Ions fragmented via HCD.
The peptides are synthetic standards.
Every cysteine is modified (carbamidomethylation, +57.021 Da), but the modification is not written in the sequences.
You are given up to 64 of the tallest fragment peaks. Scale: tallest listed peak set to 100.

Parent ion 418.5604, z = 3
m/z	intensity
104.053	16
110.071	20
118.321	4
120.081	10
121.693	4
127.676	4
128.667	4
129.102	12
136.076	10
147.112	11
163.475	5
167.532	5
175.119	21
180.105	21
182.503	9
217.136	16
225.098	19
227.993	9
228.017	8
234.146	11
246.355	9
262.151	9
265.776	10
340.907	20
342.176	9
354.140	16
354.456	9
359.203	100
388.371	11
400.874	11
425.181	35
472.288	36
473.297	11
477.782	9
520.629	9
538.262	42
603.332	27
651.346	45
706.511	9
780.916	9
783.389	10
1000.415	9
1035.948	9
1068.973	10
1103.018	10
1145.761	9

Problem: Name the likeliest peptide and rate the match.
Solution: SHEALLMLPSR
Probability correct: 0.99
Also possible: nothing close

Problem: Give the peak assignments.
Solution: 104.053 -> imm(M), 110.071 -> imm(H), 175.119 -> y1, 180.105 -> y3 2+, 225.098 -> b2, 262.151 -> y2, 342.176 -> y3-NH3, 354.140 -> b3, 359.203 -> y3, 425.181 -> b4, 472.288 -> y4, 538.262 -> b5, 603.332 -> y5, 651.346 -> b6

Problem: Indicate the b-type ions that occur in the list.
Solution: b2, b3, b4, b5 and b6.